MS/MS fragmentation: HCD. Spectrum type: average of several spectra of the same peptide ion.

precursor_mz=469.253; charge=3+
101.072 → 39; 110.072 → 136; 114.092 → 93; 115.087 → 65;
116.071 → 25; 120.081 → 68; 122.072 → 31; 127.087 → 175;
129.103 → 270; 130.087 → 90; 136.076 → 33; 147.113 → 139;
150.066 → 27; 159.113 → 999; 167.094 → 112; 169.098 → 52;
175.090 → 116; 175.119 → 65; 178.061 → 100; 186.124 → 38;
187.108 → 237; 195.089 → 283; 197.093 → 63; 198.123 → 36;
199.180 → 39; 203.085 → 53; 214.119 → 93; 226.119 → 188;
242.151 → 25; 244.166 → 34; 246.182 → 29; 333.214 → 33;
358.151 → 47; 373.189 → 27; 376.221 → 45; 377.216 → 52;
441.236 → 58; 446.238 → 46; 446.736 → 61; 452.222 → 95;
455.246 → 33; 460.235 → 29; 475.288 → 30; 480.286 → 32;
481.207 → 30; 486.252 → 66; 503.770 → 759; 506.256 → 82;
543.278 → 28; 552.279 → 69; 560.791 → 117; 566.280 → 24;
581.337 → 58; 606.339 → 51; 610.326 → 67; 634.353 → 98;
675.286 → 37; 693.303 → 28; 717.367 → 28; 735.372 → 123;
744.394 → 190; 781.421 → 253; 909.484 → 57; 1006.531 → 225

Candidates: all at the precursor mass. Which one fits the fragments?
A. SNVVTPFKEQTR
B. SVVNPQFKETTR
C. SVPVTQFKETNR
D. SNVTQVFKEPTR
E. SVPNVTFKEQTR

Selected: B, SVVNPQFKETTR. Count of matched b and y ions: 3 for A, 12 for B, 3 for C, 2 for D and 5 for E.

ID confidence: 0.99
Peak annotations: 101.07: imm. Q | 120.08: imm. F | 159.11: a2 | 169.10: b2-H2O | 175.12: y1 | 186.12: internal VN-CO | 187.11: b2 | 198.12: internal PQ-CO | 214.12: internal VN | 226.12: internal PQ | 373.19: internal PQF | 377.22: y3 | 446.24: y7-H2O^2 | 446.74: y7-NH3^2 | 455.25: y7^2 | 460.24: internal KETT | 503.77: y8^2 | 506.26: y4 | 552.28: y9-NH3^2 | 560.79: y9^2 | 610.33: y10^2 | 634.35: y5 | 781.42: y6 | 909.48: y7 | 1006.53: y8